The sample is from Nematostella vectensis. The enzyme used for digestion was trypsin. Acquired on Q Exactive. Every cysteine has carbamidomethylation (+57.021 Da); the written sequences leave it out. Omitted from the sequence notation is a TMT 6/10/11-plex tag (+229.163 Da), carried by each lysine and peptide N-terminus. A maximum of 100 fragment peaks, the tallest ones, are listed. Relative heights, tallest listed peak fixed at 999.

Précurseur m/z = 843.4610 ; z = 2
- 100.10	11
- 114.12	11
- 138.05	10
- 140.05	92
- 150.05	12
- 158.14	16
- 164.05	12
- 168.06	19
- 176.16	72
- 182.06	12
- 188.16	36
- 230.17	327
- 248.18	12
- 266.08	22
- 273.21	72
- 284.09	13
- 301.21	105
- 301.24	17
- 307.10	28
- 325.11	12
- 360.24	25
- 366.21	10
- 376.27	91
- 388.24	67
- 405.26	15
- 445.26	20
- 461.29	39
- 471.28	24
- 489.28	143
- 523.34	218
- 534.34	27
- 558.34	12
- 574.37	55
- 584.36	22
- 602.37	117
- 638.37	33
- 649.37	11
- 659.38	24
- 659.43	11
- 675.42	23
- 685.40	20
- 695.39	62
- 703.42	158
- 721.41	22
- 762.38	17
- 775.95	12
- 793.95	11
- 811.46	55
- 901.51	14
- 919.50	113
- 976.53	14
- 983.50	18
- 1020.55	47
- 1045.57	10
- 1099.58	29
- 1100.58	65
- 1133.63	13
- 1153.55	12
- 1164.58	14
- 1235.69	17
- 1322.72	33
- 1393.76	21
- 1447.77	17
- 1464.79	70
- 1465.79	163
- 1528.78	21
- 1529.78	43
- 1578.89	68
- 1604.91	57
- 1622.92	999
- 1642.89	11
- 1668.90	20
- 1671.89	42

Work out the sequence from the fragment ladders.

Precursor m/z 843.4610, charge 2+, neutral mass 1684.907 Da.

y-ion series, C-terminus onward, starting at 19.018 (water plus a proton):
y1 376.27: +357.25 = K(+229.16)
y2 523.34: +147.07 = F
y3 638.37: +115.03 = D
y(n) 983.50: +345.13 = residues left unassigned
Remaining mass between the last y ion and MH+: 702.41 = residues left unassigned

b ions: N-terminus first, starting mass one proton (1.007):
b1 301.21: +300.20 = A with the terminal +229.16
b2 388.24: +87.03 = S
b3 489.28: +101.04 = T
b4 602.37: +113.09 = L/I
b5 703.42: +101.05 = T
b7 901.51: +198.09 = tentatively P + T, order unknown

Across the two ladders, b 901.51 to the complement of y 638.37: 147.04 = M(+15.99)

Combined: ASTLT<198.09>M[Oxidation]DFK. These steps give only the mass of each gap. Read L as L or I.

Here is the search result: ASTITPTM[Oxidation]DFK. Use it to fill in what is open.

198.09 Da is PT, whose residues add up to 198.100.
The peptide's calculated mass is 1684.911 Da.

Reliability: near certain
Identified fragments: 376.27 -> y1; 523.34 -> y2; 638.37 -> y3; 983.50 -> y6; 301.21 -> b1; 388.24 -> b2; 489.28 -> b3; 602.37 -> b4; 703.42 -> b5; 901.51 -> b7; 721.41 -> y4-CH4SO; 919.50 -> y6-CH4SO; 1020.55 -> y7-CH4SO; 1133.63 -> y8-CH4SO; 471.28 -> b3-H2O; 584.36 -> b4-H2O; 685.40 -> b5-H2O; 1099.58 -> b9-CH4SO; 273.21 -> a1; 360.24 -> a2; 461.29 -> a3; 574.37 -> a4; 675.42 -> a5; 811.46 -> p-CH4SO^2; 230.17 -> cleaved tag